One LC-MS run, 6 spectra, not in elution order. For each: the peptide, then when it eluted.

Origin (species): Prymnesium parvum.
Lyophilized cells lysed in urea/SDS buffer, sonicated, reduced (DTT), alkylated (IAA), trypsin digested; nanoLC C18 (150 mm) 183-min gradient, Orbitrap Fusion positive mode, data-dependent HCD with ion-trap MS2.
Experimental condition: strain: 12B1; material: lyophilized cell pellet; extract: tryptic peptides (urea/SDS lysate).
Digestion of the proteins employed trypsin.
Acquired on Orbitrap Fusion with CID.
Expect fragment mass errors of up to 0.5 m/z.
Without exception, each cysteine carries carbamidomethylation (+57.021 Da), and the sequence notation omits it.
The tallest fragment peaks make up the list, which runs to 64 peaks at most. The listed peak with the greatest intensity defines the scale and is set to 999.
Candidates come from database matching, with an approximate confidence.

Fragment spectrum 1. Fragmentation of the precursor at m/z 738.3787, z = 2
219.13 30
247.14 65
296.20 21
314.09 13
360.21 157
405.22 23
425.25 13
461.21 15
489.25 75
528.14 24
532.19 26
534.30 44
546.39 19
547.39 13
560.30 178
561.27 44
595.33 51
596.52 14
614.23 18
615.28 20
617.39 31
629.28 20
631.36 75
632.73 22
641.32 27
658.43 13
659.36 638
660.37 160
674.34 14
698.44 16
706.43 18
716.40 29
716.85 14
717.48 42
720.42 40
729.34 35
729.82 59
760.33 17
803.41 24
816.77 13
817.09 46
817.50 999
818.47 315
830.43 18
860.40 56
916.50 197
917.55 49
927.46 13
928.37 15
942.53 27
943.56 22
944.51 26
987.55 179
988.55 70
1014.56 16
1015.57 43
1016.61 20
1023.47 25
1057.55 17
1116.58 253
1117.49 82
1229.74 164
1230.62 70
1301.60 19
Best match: M[Oxidation]VIEAVPSVEMVR (0.99)
Peak annotations:
| m/z | ion |
|---|---|
| 405.22 | y3 |
| 534.30 | y4 |
| 720.42 | y6 |
| 817.50 | y7 |
| 916.50 | y8 |
| 987.55 | y9 |
| 1116.58 | y10 |
| 1229.74 | y11 |
| 247.14 | b2 |
| 360.21 | b3 |
| 489.25 | b4 |
| 560.30 | b5 |
| 659.36 | b6 |
| 942.53 | b9 |
| 641.32 | b6-H2O |
| 219.13 | a2 |
| 631.36 | a6 |
| 561.27 | b5 isotope |
| 660.37 | b6 isotope |
| 818.47 | y7 isotope |
| 917.55 | y8 isotope |
| 988.55 | y9 isotope |
| 1117.49 | y10 isotope |
| 1230.62 | y11 isotope |
Elution time: 81.3 minutes

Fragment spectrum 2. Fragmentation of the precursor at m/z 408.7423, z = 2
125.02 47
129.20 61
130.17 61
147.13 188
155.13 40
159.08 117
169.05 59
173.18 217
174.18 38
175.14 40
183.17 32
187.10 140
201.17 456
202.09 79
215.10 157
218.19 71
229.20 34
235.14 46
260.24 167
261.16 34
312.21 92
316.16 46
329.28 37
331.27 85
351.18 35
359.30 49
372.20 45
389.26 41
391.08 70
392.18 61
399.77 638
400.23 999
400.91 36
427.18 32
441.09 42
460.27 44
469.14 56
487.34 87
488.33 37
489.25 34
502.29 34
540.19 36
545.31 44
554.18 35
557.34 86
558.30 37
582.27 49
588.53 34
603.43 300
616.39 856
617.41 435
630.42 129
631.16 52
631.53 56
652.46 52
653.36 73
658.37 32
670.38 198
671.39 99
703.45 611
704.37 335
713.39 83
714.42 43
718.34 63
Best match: LSEQVLK (0.99)
Peak annotations:
| m/z | ion |
|---|---|
| 147.13 | y1 |
| 260.24 | y2 |
| 359.30 | y3 |
| 487.34 | y4 |
| 616.39 | y5 |
| 703.45 | y6 |
| 201.17 | b2 |
| 557.34 | b5 |
| 670.38 | b6 |
| 183.17 | b2-H2O |
| 312.21 | b3-H2O |
| 652.46 | b6-H2O |
| 653.36 | b6-NH3 |
| 173.18 | a2 |
| 400.23 | p-H2O++ |
| 488.33 | y4 isotope |
| 558.30 | b5 isotope |
| 617.41 | y5 isotope |
| 671.39 | b6 isotope |
| 704.37 | y6 isotope |
Elution time: 34.7 minutes

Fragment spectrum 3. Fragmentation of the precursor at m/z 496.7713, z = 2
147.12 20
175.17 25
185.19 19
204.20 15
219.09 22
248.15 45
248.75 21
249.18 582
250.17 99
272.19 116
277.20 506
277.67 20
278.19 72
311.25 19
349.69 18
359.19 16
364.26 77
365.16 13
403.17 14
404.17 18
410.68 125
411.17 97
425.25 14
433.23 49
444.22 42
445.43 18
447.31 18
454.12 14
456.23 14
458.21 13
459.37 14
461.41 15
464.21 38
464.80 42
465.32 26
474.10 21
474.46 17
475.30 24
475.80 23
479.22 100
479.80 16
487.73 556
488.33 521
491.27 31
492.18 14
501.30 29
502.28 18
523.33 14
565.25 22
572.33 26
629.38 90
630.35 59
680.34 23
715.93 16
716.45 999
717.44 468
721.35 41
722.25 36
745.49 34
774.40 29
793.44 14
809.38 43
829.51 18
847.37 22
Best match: YLSGAGPVTK (0.99)
Peak annotations:
| m/z | ion |
|---|---|
| 147.12 | y1 |
| 248.15 | y2 |
| 444.22 | y4 |
| 501.30 | y5 |
| 572.33 | y6 |
| 629.38 | y7 |
| 716.45 | y8 |
| 277.20 | b2 |
| 364.26 | b3 |
| 745.49 | b8 |
| 249.18 | a2 |
| 487.73 | p-H2O++ |
| 365.16 | b3 isotope |
| 717.44 | y8 isotope |
Elution time: 33.1 minutes

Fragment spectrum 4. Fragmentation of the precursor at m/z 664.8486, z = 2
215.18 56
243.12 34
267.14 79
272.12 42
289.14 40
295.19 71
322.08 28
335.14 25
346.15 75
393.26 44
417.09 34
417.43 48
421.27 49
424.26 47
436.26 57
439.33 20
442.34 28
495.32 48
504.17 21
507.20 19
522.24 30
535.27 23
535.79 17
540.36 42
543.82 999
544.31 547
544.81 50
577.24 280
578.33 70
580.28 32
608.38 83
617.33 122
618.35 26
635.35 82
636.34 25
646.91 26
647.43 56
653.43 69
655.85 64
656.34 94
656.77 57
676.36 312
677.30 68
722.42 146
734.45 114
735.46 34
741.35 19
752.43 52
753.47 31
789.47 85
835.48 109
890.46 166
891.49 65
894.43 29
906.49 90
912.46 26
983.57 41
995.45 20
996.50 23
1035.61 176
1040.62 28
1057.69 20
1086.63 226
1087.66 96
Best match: EIPVTLVCAGNR (0.99)
Peak annotations:
| m/z | ion |
|---|---|
| 289.14 | y2 |
| 346.15 | y3 |
| 577.24 | y5 |
| 676.36 | y6 |
| 789.47 | y7 |
| 890.46 | y8 |
| 495.32 | y9++ |
| 1086.63 | y10 |
| 543.82 | y10++ |
| 243.12 | b2 |
| 439.33 | b4 |
| 540.36 | b5 |
| 653.43 | b6 |
| 752.43 | b7 |
| 912.46 | b8 |
| 983.57 | b9 |
| 1040.62 | b10 |
| 272.12 | y2-NH3 |
| 421.27 | b4-H2O |
| 522.24 | b5-H2O |
| 635.35 | b6-H2O |
| 734.45 | b7-H2O |
| 894.43 | b8-H2O |
| 215.18 | a2 |
| 655.85 | p-H2O++ |
| 578.33 | y5 isotope |
| 636.34 | b6-H2O isotope |
| 677.30 | y6 isotope |
| 735.46 | b7-H2O isotope |
| 753.47 | b7 isotope |
| 891.49 | y8 isotope |
| 1087.66 | y10 isotope |
Elution time: 71.4 minutes

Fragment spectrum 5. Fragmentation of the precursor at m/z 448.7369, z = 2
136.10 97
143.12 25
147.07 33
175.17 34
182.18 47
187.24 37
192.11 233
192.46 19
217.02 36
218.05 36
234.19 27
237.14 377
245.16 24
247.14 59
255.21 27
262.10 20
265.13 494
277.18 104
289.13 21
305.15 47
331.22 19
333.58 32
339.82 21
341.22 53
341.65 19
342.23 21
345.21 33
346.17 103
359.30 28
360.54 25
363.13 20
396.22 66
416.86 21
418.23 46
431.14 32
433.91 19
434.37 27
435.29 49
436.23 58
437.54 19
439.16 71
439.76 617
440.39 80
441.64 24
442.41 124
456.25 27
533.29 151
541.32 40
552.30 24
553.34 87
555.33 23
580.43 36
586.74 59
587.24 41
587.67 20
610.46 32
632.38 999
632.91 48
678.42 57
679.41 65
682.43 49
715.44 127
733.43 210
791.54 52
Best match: YTVDLASK (0.99)
Peak annotations:
| m/z | ion |
|---|---|
| 147.07 | y1 |
| 234.19 | y2 |
| 305.15 | y3 |
| 418.23 | y4 |
| 533.29 | y5 |
| 632.38 | y6 |
| 733.43 | y7 |
| 265.13 | b2 |
| 715.44 | y7-H2O |
| 247.14 | b2-H2O |
| 346.17 | b3-H2O |
| 237.14 | a2 |
| 439.76 | p-H2O++ |
Elution time: 44.8 minutes

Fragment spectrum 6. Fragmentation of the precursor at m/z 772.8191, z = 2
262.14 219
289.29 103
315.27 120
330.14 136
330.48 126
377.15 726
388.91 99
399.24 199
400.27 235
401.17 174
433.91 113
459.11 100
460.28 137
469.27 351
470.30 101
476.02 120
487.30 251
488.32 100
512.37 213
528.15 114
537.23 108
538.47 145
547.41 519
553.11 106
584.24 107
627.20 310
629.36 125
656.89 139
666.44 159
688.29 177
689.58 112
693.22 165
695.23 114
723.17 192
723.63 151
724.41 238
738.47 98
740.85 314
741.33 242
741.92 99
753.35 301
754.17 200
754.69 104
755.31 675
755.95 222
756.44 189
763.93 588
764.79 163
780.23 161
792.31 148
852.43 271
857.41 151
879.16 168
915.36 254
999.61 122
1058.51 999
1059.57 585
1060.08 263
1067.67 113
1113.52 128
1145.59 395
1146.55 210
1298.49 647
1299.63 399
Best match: VM[Oxidation]GQNM[Oxidation]VSESDMGK (0.99)
Peak annotations:
| m/z | ion |
|---|---|
| 537.23 | y5 |
| 666.44 | y6 |
| 753.35 | y7 |
| 377.15 | y7++ |
| 852.43 | y8 |
| 999.61 | y9 |
| 1113.52 | y10 |
| 1298.49 | y12 |
| 693.22 | b6 |
| 792.31 | b7 |
| 528.15 | b5-H2O |
| 763.93 | p-H2O++ |
| 1299.63 | y12 isotope |
Elution time: 29.9 minutes